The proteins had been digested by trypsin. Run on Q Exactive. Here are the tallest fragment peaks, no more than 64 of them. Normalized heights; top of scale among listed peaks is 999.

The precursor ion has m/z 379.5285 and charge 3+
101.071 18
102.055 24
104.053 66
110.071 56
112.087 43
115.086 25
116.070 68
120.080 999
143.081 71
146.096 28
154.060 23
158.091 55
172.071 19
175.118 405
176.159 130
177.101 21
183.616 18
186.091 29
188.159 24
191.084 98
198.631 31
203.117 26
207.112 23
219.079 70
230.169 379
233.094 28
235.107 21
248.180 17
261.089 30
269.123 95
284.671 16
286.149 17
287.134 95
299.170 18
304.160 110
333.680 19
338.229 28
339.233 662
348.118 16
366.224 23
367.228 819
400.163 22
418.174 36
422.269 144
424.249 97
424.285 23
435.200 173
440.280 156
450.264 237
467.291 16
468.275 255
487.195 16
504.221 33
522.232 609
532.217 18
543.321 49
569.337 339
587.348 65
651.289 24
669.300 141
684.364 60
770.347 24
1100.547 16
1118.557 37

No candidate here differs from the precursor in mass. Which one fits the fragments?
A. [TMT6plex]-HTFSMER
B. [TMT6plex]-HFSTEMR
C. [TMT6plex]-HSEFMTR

Candidate A: [TMT6plex]-HTFSMER.

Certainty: high, 99%
Matched peaks: 120.080 -> imm(F), 367.228 -> b1, 339.233 -> a1, 522.232 -> y4, 175.118 -> y1, 230.169 -> intact tag, 468.275 -> b2, 450.264 -> b2-H2O, 435.200 -> y3, 440.280 -> a2, 669.300 -> y5, 304.160 -> y2, 191.084 -> internal SM-CO, 287.134 -> y2-NH3, 219.079 -> internal SM, 104.053 -> imm(M), 587.348 -> a3, 684.364 -> b4-H2O, 110.071 -> imm(H), 158.091 -> y1-NH3, 112.087 -> imm(R-NH3), 418.174 -> y3-NH3, 504.221 -> y4-H2O, 261.089 -> internal ME, 233.094 -> internal ME-CO, 102.055 -> imm(E), 770.347 -> y6, 651.289 -> y5-H2O, 207.112 -> internal FS-CO, 235.107 -> internal FS, 299.170 -> b3-H2O^2, 286.149 -> y2-H2O, 348.118 -> internal SME